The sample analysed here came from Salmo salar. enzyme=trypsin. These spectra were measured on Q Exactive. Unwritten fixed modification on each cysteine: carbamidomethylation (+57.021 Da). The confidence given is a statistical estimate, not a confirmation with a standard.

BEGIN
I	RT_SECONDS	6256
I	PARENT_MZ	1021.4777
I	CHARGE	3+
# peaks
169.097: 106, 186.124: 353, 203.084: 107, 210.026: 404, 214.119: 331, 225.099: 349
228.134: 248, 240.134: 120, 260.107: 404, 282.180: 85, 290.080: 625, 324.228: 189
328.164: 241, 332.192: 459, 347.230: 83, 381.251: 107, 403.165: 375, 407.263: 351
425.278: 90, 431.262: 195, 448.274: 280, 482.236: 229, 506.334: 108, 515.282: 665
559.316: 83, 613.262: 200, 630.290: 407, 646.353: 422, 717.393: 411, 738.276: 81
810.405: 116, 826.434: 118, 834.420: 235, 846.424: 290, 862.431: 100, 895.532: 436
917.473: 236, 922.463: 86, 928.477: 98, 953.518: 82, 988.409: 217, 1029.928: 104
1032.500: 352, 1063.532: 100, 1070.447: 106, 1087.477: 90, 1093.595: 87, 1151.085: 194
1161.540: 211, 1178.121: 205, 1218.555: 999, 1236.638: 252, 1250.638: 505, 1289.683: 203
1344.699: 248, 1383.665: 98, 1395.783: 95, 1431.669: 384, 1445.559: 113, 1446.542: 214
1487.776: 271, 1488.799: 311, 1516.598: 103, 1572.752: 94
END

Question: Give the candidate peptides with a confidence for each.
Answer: CEINIQDDVMTVNVNVGEDAEASQVAGGK (99%)

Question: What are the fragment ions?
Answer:
- y2-H2O, 186.124
- internal VAG, 228.134
- b2, 290.080
- internal NVN, 328.164
- y4, 332.192
- b3, 403.165
- y5, 431.262
- y6, 559.316
- b5-NH3, 613.262
- b5, 630.290
- y7, 646.353
- y8, 717.393
- y9, 846.424
- y10, 917.473
- b8, 988.409
- y11, 1032.500
- b9-NH3, 1070.447
- b9, 1087.477
- y12, 1161.540
- y13, 1218.555
- y15, 1431.669

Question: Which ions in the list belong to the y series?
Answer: y4, y5, y6, y7, y8, y9, y10, y11, y12, y13 and y15.